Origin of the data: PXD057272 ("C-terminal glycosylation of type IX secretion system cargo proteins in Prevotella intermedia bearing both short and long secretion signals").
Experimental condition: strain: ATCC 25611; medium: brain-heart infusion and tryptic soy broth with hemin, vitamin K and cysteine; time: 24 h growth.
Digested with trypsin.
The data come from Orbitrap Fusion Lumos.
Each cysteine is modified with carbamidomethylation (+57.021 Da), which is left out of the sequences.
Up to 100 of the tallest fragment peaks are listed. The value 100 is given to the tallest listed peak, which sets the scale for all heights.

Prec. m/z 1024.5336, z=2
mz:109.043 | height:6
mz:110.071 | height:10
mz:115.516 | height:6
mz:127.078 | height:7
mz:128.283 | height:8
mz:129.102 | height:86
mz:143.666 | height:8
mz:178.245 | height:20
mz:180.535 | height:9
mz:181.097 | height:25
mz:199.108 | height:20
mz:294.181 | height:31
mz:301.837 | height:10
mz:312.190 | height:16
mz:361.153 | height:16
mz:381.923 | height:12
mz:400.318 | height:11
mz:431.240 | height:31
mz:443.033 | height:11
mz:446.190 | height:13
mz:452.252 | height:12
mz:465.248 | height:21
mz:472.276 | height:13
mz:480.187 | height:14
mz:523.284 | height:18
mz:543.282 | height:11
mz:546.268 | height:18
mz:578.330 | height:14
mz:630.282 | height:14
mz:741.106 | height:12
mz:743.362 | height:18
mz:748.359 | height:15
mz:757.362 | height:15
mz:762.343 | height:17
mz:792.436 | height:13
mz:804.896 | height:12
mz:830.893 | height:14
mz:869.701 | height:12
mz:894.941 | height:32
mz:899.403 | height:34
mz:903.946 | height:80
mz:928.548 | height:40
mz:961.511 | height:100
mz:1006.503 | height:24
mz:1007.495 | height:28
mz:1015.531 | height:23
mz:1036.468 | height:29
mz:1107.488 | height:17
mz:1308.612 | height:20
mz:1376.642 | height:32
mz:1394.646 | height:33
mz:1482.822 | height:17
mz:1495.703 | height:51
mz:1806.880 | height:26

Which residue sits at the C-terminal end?
Residue: lysine (K).

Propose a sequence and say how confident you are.
IKPTITSSLAHHESN(+0.98)HFK - 0.98

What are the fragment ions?
y2: 294.181
y3: 431.240
y4: 546.268
y6: 762.343
y7: 899.403
y8: 1036.468
y9: 1107.488
y12: 1394.646
y13: 1495.703
y13²⁺: 748.359
y14²⁺: 804.896
y16: 1806.880
y16²⁺: 903.946
y1-H2O: 129.102
y12-H2O: 1376.642
y16-H2O²⁺: 894.941
precursor-H2O²⁺: 1015.531
int PT-H2O: 181.097
int PT: 199.108
int PTI: 312.190
imm(H): 110.071

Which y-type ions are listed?
y2, y3, y4, y6, y7, y8, y9, y12, y13, y14 and y16.

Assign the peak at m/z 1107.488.
What appears at m/z 1107.488 is y9, namely the last 9 residues (AHHESNHFK), charge 1+.